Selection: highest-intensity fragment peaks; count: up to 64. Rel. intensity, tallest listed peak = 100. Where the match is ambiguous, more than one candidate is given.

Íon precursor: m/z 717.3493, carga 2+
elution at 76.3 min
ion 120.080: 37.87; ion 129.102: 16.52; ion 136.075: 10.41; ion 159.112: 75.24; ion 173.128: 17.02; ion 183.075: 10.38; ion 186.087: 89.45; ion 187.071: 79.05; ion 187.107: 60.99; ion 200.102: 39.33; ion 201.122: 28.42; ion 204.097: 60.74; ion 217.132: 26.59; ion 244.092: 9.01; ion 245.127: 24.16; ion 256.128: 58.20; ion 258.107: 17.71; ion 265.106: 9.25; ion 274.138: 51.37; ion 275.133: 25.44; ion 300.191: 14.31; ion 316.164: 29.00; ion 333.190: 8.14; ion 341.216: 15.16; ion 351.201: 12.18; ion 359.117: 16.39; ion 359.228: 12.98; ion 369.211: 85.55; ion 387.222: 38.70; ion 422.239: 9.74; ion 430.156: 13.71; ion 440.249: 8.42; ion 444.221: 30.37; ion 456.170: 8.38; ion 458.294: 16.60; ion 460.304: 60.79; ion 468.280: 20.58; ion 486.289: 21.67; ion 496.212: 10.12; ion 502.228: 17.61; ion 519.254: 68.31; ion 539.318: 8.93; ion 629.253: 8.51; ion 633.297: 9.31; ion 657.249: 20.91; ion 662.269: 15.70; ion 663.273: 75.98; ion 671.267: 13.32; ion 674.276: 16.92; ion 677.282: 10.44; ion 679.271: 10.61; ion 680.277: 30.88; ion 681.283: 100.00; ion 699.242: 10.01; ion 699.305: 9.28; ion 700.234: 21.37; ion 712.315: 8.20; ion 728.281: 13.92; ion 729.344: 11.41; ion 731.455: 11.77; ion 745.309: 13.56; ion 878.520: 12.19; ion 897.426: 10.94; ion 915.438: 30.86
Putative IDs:
#1 SVSLVADENPFAQG - 99%
Monoisotopic mass: 1432.6834 Da; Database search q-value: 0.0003; Precursor neutral mass: 1432.684 Da
Assignments:
ion 120.080: 37.87 (F immonium); ion 129.102: 16.52 (?); ion 136.075: 10.41 (?); ion 159.112: 75.24 (a(2)); ion 173.128: 17.02 (int. SL-CO); ion 183.075: 10.38 (?); ion 186.087: 89.45 (y(2)-H2O); ion 187.071: 79.05 (y(2)-NH3); ion 187.107: 60.99 (b(2)); ion 200.102: 39.33 (int. AQ); ion 201.122: 28.42 (int. SL); ion 204.097: 60.74 (y(2)); ion 217.132: 26.59 (int. PF-CO); ion 244.092: 9.01 (int. EN); ion 245.127: 24.16 (int. PF); ion 256.128: 58.20 (b(3)-H2O); ion 258.107: 17.71 (y(3)-NH3); ion 265.106: 9.25 (?); ion 274.138: 51.37 (b(3)); ion 275.133: 25.44 (y(3)); ion 300.191: 14.31 (int. VSL); ion 316.164: 29.00 (int. PFA); ion 333.190: 8.14 (?); ion 341.216: 15.16 (?); ion 351.201: 12.18 (?); ion 359.117: 16.39 (int. DEN); ion 359.228: 12.98 (a(4)); ion 369.211: 85.55 (b(4)-H2O); ion 387.222: 38.70 (b(4)); ion 422.239: 9.74 (?); ion 430.156: 13.71 (int. ADEN); ion 440.249: 8.42 (?); ion 444.221: 30.37 (int. PFAQ); ion 456.170: 8.38 (int. DENP); ion 458.294: 16.60 (a(5)); ion 460.304: 60.79 (?); ion 468.280: 20.58 (b(5)-H2O); ion 486.289: 21.67 (b(5)); ion 496.212: 10.12 (?); ion 502.228: 17.61 (y(5)-NH3); ion 519.254: 68.31 (y(5)); ion 539.318: 8.93 (b(6)-H2O); ion 629.253: 8.51 (?); ion 633.297: 9.31 (y(6)); ion 657.249: 20.91 (?); ion 662.269: 15.70 (?); ion 663.273: 75.98 (?); ion 671.267: 13.32 (?); ion 674.276: 16.92 (?); ion 677.282: 10.44 (?); ion 679.271: 10.61 (?); ion 680.277: 30.88 (?); ion 681.283: 100.00 (?); ion 699.242: 10.01 (?); ion 699.305: 9.28 (?); ion 700.234: 21.37 (?); ion 712.315: 8.20 (?); ion 728.281: 13.92 (?); ion 729.344: 11.41 (?); ion 731.455: 11.77 (?); ion 745.309: 13.56 (y(7)-NH3); ion 878.520: 12.19 (?); ion 897.426: 10.94 (b(9)-H2O); ion 915.438: 30.86 (b(9))

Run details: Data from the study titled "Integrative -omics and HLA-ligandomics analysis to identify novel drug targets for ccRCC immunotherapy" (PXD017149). The sample is from Homo sapiens. Sample details: material: tumor tissue; clinical group: clear cell renal cell carcinoma; extract: HLA class II peptides (Tü39 and L243 immunoprecipitation). Protease digestion: not performed. Instrument: LTQ Orbitrap (fragmentation by HCD).